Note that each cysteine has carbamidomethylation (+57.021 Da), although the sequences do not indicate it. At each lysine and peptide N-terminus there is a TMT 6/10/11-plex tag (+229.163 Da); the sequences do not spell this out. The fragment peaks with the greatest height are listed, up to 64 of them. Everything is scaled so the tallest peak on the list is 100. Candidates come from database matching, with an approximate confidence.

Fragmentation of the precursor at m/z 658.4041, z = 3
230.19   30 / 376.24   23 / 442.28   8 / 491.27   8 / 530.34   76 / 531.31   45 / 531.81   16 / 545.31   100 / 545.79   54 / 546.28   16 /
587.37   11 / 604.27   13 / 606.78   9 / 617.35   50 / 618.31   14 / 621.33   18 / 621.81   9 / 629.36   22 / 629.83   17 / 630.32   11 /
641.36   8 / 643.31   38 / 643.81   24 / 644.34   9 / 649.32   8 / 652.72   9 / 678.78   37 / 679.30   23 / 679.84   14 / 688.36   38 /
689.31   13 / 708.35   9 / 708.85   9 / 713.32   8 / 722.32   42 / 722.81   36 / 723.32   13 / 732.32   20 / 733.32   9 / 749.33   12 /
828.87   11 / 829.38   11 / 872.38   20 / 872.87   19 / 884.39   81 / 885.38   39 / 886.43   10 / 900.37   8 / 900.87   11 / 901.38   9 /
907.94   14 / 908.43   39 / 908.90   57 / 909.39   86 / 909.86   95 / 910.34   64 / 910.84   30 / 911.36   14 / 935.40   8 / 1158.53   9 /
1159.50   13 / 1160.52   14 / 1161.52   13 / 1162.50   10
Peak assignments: 376.24 y1; 442.28 y7²⁺; 491.27 b3; 530.34 y3; 545.31 b6²⁺; 604.27 b4; 617.35 y4; 618.31 y4 M+1; 621.33 y8²⁺; 643.31 b8²⁺; 678.78 b9²⁺; 688.36 y5; 689.31 y5 M+1; 722.32 b10²⁺; 732.32 b5; 733.32 b5 M+1; 828.87 y12²⁺; 884.39 y7; 885.38 y7 M+1
Assignment: SSSLQKPVASPGK (99%)
Modified residues: only the fixed ones
Chemical formula: C79[13C]12H156N19[15N]3O25
Share of listed intensity explained: 40%
Bonds covered: 9 of 12
Source protein: Complex I intermediate-associated protein 30, mitochondrial (NDUFAF1, Q9Y375)
Location: 36-48
Organism: Homo sapiens
Observed mass: 1972.190 Da

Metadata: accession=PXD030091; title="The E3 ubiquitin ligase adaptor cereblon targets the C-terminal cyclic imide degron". Organisms in this study: Homo sapiens and Bos taurus. Conditions of this sample: strain: MM.1S; material: cells. Enzymatic digestion was performed using trypsin. Acquisition: CID on Orbitrap Fusion Lumos. Low-resolution MS/MS; allow 0.5 m/z on fragment masses.